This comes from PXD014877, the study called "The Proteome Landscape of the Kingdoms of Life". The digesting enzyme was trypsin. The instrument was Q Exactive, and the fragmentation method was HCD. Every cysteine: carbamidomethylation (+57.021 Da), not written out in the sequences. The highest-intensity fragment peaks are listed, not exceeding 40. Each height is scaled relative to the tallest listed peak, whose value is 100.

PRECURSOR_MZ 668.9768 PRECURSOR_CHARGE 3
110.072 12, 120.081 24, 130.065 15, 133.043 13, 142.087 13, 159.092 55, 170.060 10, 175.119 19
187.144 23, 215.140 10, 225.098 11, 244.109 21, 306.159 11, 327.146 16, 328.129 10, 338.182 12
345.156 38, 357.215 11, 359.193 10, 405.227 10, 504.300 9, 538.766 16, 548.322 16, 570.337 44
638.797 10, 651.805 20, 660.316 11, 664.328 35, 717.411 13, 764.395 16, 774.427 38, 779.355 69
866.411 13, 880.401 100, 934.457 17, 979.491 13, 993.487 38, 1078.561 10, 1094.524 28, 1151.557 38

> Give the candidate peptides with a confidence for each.
HSLPITDM(ox)CCGFGGPLAR, probability 99%

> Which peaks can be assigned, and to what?
110.072 -> immonium H, 120.081 -> immonium F, 133.043 -> immonium C(cam), 175.119 -> y1, 225.098 -> b2, 338.182 -> b3, 548.322 -> b5, 570.337 -> y6, 717.411 -> y7, 764.395 -> b7, 774.427 -> y8, 934.457 -> y9

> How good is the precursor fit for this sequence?
Since the calculated m/z is 668.9745, the error works out to +3.5 ppm.

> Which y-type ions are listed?
y1, y6, y7, y8 and y9.